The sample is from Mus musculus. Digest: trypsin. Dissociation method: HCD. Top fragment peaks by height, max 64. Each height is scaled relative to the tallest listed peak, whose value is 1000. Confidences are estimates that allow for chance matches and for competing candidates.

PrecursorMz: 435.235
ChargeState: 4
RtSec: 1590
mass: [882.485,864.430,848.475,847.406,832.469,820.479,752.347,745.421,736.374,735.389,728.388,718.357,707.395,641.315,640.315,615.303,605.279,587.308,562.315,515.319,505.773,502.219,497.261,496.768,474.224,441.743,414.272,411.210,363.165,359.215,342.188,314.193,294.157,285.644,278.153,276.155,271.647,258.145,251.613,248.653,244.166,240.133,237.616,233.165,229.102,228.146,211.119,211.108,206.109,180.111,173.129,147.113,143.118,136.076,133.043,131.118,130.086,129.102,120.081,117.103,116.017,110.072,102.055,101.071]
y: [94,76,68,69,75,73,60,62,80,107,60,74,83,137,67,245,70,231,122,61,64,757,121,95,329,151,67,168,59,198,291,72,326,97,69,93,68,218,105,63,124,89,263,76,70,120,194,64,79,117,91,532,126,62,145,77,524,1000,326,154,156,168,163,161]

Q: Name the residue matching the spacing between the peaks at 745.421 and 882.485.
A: They sit 137.064 apart, and that matches histidine (H) (residue mass 137.059).

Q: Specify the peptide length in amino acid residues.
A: A total of 14 residues.

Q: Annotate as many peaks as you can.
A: y1 +K = 147.113; y2 +E = 276.155; y6 = 745.421; y7 +H = 882.485; y7 2+ = 441.743; y8 2+ +Q = 505.773; y9 2+ +L = 562.315; b2 +AR = 228.146; b3 +N = 342.188; b4 +C(cam) = 502.219; b4 2+ = 251.613; b5 +L = 615.303; b6 +L = 728.388; b8 2+ +QH = 497.261; y1-H2O = 129.102; y1-NH3 = 130.086; y2-H2O = 258.145; y8-H2O 2+ = 496.768; b2-NH3 = 211.119; a3 = 314.193; a4 = 474.224; a5 = 587.308; Q immonium = 101.071; E immonium = 102.055; H immonium = 110.072; C(cam) immonium = 133.043

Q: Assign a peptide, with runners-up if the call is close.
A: ARNC(cam)LLQHREALEK
Assignment confidence: 0.99
Also possible: none found

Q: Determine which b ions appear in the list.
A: b2, b3, b4, b5, b6 and b8.